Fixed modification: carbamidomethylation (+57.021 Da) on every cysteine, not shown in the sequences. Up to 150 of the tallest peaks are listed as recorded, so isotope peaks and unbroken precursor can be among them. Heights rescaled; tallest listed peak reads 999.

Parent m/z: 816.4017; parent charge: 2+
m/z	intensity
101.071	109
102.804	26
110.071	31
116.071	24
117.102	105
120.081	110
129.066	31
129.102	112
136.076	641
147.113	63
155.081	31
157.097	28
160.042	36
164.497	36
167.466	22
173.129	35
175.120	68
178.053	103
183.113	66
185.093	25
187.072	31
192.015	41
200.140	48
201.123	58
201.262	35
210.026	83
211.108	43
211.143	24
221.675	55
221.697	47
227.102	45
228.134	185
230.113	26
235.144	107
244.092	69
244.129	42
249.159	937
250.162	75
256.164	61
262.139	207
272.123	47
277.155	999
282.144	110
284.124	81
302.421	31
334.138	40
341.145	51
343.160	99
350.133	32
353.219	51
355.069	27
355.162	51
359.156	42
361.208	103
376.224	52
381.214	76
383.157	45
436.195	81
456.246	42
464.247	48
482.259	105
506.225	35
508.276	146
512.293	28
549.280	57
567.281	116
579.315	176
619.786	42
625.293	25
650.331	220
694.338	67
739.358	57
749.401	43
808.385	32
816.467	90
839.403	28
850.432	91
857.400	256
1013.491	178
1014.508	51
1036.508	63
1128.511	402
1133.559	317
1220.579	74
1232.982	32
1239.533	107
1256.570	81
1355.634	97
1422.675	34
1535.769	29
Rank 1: LYVQDGVYDAFVDK (prob. 99%)
Monoisotopic mass: 1630.7879 Da | Backbone bonds with an ion: 11 of 13 | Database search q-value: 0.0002
Explained peaks: 147.11 [y1], 262.14 [y2], 361.21 [y3], 508.28 [y4], 579.32 [y5], 694.34 [y6], 857.40 [y7], 1013.49 [y9], 1128.51 [y10], 1256.57 [y11], 1355.63 [y12], 277.16 [b2], 376.22 [b3], 129.10 [y1-H2O], 244.13 [y2-H2O], 839.40 [y7-H2O], 1239.53 [y11-NH3], 619.79 [y11-H2O^2+], 249.16 [a2], 157.10 [GV internal], 187.07 [DA internal], 200.14 [VQ-CO internal], 228.13 [VQ internal], 244.09 [QD internal], 272.12 [DGV internal], 334.14 [DAF internal], 343.16 [VQD internal], 350.13 [YDA internal], 506.23 [YVQD internal], 101.07 [imm. Q], 120.08 [imm. F], 136.08 [imm. Y], 250.16 [a2 M+1]

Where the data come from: The peptides result from digestion with trypsin. Instrument used: Orbitrap Fusion. The software merged each recognised isotope cluster into one peak at charge 1.